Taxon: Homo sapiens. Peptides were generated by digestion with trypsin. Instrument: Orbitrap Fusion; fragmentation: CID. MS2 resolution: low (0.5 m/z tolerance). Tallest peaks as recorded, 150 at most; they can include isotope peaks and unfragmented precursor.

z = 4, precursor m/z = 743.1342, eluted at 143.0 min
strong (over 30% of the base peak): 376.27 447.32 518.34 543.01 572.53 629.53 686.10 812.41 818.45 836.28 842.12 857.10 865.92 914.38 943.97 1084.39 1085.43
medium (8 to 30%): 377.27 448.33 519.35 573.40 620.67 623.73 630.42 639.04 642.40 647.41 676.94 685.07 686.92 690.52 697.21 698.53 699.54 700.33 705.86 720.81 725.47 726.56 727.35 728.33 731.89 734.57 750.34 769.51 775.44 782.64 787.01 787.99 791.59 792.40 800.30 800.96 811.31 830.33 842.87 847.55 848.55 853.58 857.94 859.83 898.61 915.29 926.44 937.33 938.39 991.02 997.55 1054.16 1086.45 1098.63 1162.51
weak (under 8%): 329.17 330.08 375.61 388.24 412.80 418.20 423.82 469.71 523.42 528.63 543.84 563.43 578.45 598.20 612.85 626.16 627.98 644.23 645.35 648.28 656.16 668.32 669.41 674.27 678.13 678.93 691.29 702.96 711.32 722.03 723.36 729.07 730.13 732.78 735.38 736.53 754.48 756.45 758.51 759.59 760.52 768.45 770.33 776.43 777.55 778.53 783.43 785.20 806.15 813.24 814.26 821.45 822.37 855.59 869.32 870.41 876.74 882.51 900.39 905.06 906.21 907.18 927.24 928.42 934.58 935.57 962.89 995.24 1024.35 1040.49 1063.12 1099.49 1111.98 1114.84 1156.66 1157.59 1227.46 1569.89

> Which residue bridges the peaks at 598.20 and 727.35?
Gap of 129.15 observed, consistent with residue mass 129.04 for glutamate (E).

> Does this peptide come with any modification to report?
Yes; a TMT 6/10/11-plex tag on K25.

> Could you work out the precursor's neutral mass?
2968.508 Da, where the mass equals 4 times (m/z − 1.00728).

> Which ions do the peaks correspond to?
{"376.27": "y(1)", "447.32": "y(2)", "518.34": "y(3)", "647.41": "y(4)", "775.44": "y(5)", "572.53": "y(9)++", "629.53": "y(10)++", "686.10": "y(11)++", "736.53": "y(12)++", "787.01": "y(13)++", "943.97": "y(16)++", "598.20": "b(5)", "727.35": "b(6)", "937.33": "b(8)", "1084.39": "b(9)", "543.01": "b(9)++", "699.54": "b(12)++", "750.34": "b(13)++", "800.30": "b(14)++", "857.10": "b(15)++", "914.38": "b(16)++", "690.52": "b(12)-H2O++", "791.59": "b(14)-H2O++", "377.27": "y(1) M+1", "448.33": "y(2) M+1", "519.35": "y(3) M+1", "648.28": "y(4) M+1", "728.33": "b(6) M+1", "938.39": "b(8) M+1"}

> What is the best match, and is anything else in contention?
HDPTFEPLFPSETTLNPSLAQEAAK[+229.1629]
ID confidence: 0.99

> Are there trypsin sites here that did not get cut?
Missed sites: 0.

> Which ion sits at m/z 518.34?
At m/z 518.34 the ion is y(3), which denotes the last 3 residues (AAK), charge 1+.